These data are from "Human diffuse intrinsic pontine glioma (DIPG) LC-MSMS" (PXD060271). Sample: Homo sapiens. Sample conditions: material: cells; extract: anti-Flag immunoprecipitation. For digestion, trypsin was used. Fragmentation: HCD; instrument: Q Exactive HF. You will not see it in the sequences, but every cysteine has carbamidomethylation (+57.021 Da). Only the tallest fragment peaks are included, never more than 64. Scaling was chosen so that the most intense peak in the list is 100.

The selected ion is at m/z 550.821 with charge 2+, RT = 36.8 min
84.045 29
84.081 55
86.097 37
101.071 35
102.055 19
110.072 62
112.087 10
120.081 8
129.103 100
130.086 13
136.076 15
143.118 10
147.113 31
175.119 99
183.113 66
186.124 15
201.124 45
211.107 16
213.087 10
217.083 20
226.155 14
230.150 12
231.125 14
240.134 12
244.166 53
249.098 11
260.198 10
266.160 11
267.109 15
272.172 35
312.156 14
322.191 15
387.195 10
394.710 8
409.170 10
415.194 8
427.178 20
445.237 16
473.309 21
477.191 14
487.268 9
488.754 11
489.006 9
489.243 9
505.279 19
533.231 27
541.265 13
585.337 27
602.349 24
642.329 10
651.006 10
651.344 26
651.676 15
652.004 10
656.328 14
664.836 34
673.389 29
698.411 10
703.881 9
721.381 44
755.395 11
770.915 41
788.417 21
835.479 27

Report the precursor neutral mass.
1099.627 Da, calculated as (m/z − 1.00728) × 2.

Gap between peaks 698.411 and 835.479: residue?
Delta = 137.068; match: histidine (H) (residue mass 137.059).

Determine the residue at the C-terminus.
Arginine (R).

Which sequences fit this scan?
KHHIPVVDR
Match confidence: strong, 95%
Could also be: -

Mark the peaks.
84.081: immonium K-17
86.097: immonium L/I
110.072: immonium H
112.087: immonium R-17
175.119: y1
266.160: b2
585.337: y5
698.411: y6
835.479: y7

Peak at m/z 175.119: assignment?
The peak at m/z 175.119 comes from y1, that is, the last residue (R), charge 1+.

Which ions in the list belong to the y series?
y1, y5, y6 and y7.

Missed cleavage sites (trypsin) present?
After K1; 1 in total.

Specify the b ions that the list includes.
b2.